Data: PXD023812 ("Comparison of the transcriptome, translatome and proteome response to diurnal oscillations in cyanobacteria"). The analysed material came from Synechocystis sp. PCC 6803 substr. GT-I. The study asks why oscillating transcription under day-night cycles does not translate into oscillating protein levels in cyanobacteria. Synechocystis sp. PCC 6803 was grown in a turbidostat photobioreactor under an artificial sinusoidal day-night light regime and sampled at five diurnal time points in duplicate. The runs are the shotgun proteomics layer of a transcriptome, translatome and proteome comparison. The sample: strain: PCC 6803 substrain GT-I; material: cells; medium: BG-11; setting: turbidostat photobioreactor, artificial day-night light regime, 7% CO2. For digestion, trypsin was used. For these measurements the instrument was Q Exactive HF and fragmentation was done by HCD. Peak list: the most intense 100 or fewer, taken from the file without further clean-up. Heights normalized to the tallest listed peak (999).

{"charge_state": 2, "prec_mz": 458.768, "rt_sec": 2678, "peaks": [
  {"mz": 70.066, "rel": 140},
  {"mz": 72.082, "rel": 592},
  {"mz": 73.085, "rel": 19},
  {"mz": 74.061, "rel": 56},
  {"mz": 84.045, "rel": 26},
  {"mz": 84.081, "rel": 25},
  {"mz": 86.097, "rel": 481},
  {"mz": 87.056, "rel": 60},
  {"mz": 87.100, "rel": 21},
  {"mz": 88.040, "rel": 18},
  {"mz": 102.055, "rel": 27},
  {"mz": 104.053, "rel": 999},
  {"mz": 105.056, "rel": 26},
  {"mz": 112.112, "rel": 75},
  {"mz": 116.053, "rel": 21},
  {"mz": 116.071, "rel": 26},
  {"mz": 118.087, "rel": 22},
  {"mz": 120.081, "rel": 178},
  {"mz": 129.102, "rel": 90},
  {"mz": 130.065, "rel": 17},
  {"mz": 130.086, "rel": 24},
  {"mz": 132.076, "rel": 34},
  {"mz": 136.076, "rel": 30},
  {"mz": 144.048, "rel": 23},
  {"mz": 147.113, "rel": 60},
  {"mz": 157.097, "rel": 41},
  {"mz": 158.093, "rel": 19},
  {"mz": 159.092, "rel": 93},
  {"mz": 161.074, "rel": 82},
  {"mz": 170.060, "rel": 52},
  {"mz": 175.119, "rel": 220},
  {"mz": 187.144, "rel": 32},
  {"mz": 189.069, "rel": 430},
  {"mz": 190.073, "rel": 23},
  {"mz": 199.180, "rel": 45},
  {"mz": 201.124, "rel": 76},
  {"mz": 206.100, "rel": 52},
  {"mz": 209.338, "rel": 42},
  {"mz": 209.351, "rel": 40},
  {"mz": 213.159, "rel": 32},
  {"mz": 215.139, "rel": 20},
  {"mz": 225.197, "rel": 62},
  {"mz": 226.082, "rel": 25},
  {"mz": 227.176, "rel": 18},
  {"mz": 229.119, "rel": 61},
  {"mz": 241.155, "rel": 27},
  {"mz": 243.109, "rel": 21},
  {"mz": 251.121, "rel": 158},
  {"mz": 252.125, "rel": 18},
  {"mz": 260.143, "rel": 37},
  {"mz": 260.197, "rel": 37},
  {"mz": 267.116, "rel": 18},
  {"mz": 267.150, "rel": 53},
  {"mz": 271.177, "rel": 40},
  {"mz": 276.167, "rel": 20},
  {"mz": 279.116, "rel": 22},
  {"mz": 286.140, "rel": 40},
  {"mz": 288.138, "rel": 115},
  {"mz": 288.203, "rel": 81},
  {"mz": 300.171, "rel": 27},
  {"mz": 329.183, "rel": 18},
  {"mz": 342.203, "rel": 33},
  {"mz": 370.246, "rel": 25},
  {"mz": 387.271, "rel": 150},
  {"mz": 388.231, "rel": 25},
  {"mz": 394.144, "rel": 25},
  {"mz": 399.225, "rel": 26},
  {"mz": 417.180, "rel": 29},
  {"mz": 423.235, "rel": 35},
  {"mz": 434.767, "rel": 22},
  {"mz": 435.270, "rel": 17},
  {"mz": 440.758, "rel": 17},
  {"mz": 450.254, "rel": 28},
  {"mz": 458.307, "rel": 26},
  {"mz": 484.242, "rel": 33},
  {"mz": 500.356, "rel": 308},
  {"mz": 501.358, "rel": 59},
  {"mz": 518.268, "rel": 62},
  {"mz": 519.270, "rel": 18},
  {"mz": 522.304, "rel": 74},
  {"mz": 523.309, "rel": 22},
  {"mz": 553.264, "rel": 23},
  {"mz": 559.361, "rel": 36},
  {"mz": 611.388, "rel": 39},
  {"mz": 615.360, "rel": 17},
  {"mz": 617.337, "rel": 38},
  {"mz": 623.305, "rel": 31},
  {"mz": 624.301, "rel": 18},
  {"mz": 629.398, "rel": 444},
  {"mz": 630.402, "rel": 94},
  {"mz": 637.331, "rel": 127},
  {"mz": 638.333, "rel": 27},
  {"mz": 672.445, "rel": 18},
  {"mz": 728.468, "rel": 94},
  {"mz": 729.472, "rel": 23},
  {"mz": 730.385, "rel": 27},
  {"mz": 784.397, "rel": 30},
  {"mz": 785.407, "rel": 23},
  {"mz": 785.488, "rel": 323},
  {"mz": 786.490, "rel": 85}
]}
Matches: {"MGVELVLR": "confident"}
Modifications: none
Molecular formula: C40H73N11O11S
Calculated monoisotopic mass: 915.5212 Da
Backbone bonds with an ion: 7 of 7
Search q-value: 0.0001
Source protein: Slr1600 protein (slr1600, P72985)
Organism: Synechocystis sp.
Observed mass: 915.521 Da
Residues whose order the peaks leave open: none
Fragment assignments:
mz,ion
72.082,V immonium
73.085,V immonium isotope
84.045,E-H2O immonium
86.097,L/I immonium
87.100,L/I immonium isotope
102.055,E immonium
104.053,M immonium
105.056,M immonium isotope
129.102,int(GV-CO)
157.097,int(GV)
158.093,y1-NH3
161.074,a2
175.119,y1
189.069,b2
190.073,b2 isotope
201.124,int(VE-CO)
213.159,int(LV)
229.119,int(VE)
260.143,a3
271.177,y2-NH3
286.140,int(GVE)
288.138,b3
288.203,y2
342.203,int(VEL)
370.246,y3-NH3
387.271,y3
399.225,int(GVEL)
417.180,b4
450.254,p-NH3^2
500.356,y4
501.358,y4 isotope
611.388,y5-H2O
629.398,y5
630.402,y5 isotope
728.468,y6
729.472,y6 isotope
785.488,y7
786.490,y7 isotope